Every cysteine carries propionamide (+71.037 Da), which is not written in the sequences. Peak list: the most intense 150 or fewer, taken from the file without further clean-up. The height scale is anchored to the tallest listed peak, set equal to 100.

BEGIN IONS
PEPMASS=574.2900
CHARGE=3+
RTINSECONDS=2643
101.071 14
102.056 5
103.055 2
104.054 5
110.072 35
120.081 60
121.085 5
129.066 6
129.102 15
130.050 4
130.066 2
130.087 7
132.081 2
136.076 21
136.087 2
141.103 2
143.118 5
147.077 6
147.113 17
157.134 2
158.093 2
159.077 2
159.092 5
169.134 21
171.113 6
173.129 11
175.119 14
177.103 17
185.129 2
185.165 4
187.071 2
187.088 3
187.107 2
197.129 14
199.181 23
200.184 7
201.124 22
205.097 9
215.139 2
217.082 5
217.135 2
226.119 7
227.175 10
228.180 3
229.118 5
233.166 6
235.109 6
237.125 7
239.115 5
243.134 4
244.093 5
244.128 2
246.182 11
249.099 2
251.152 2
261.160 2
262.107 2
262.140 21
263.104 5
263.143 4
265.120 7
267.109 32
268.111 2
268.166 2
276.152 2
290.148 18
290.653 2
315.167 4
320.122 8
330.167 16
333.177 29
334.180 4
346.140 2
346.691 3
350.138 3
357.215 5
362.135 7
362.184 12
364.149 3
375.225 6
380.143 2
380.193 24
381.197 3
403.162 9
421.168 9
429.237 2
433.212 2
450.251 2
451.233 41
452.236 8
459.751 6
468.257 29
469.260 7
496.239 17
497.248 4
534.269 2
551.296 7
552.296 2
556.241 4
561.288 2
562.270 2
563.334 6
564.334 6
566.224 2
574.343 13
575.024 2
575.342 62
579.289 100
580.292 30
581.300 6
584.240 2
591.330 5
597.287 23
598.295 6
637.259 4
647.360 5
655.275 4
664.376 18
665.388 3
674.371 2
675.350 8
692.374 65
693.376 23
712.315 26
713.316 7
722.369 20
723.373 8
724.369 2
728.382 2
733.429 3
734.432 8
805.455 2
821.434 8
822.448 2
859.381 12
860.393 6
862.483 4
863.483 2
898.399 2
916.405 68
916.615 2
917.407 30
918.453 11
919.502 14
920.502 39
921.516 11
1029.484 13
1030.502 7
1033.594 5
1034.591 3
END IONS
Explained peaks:
y1 147.113
y2 262.140
y3 333.177
y4 496.239
y5 597.287
y6 712.315
y7 859.381
y8 916.405
y9 1029.484
b2 267.109
b3 380.193
b4 451.233
b4++ 226.119
b5 579.289
b5++ 290.148
b6 692.374
b6++ 346.691
b7 805.455
b8 862.483
y1-H2O 129.102
y1-NH3 130.087
y2-H2O 244.128
y3-H2O 315.167
y8-H2O 898.399
b2-H2O 249.099
b3-H2O 362.184
b6-NH3 675.350
a2 239.115
a5 551.296
a6 664.376
int. LG-CO 143.118
int. LA-CO 157.134
int. AD-CO 159.077
int. LG 171.113
int. GF-CO 177.103
int. LA 185.129
int. AD 187.071
int. LL-CO 199.181
int. GF 205.097
int. EL-CO 215.139
int. DT 217.082
int. LL 227.175
int. YA 235.109
int. TY-CO 237.125
int. EL 243.134
int. FD 263.104
int. TY 265.120
int. GFD 320.122
int. FDT-H2O 346.140
int. DTY-H2O 362.135
int. FDT 364.149
int. DTY 380.143
int. GFDT 421.168
imm Q 101.071
imm E 102.056
imm H 110.072
imm F 120.081
imm Y 136.076
imm F M+1 121.085
int. LL-CO M+1 200.184
int. LL M+1 228.180
y2 M+1 263.143
b2 M+1 268.111
y3 M+1 334.180
b3 M+1 381.197
b4 M+1 452.236
a5 M+1 552.296
b5 M+1 580.292
b5 M+2 581.300
y5 M+1 598.295
b6 M+1 693.376
y6 M+1 713.316
b8 M+1 863.483
y8 M+1 917.407
Peptide matches:
1. HELAQLLGFDTYADK [99%]
Mods: none
Elemental formula: C78H117N19O25
Share of listed intensity explained: 66%
Neutral mass: 1719.848 Da
Residues whose order the peaks leave open: H1-E2

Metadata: Digest: trypsin. For these measurements the instrument was Q Exactive.